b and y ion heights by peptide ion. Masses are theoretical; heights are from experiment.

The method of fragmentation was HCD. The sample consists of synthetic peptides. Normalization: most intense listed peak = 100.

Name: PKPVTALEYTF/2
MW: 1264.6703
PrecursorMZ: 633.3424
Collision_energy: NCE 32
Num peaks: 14
166.086 90 y1
226.155 47 b2
267.134 100 y2
354.226 7 b7^2+
418.747 10 b8^2+
422.276 5 b4
430.197 5 y3
500.279 11 b9^2+
523.324 7 b5
594.361 19 b6
707.445 26 b7
836.488 76 b8
999.551 47 b9
1100.599 16 b10

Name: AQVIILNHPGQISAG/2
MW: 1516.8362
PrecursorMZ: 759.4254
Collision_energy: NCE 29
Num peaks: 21
147.076 3 y2
200.103 100 b2
234.108 7 y3
299.171 72 b3
347.193 2 y4
412.255 28 b4
525.340 9 b5
586.333 3 b11^2+
629.325 23 y7
638.424 3 b6
686.391 1 b13^2+
766.384 7 y8
880.427 15 y9
889.525 4 b8
986.578 4 b9
993.511 22 y10
1106.595 30 y11
1171.658 5 b11
1219.679 24 y12
1284.742 4 b12
1318.748 14 y13

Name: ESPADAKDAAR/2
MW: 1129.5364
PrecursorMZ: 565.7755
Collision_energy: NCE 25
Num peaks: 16
217.082 3 b2
314.135 1 b3
316.180 2 y6^2+
317.193 7 y3
373.693 1 y7^2+
432.220 4 y4
457.738 100 y9^2+
500.199 2 b5
501.254 17 y10^2+
560.315 4 y5
571.236 2 b6
631.352 10 y6
746.379 5 y7
814.358 3 b8
817.416 3 y8
914.469 9 y9

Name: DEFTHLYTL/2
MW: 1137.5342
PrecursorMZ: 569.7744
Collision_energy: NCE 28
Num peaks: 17
132.102 66 y1
233.150 100 y2
245.077 71 b2
372.172 2 b6^2+
392.145 5 b3
396.213 4 y3
447.740 2 y7^2+
453.703 1 b7^2+
493.193 3 b4
504.227 8 b8^2+
630.252 34 b5
646.356 9 y5
743.336 80 b6
747.404 13 y6
894.472 36 y7
906.399 81 b7
1007.447 34 b8

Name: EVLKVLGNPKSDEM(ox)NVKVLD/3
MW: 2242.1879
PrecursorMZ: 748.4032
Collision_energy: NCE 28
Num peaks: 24
134.045 12 y1
229.118 75 b2
247.129 50 y2
342.202 25 b3
346.197 12 y3
470.297 12 b4
474.292 50 y4
569.366 38 b5
640.864 12 b12^2+
682.450 25 b6
695.848 38 y12^2+
705.385 25 b13^2+
778.903 12 b14^2+
781.380 50 y14^2+
835.925 62 b15^2+
837.922 62 y15^2+
853.514 38 b8
885.459 100 b16^2+
887.456 75 y16^2+
949.506 50 b17^2+
951.504 50 y17^2+
999.040 12 b18^2+
1008.046 25 y18^2+
1165.541 25 y10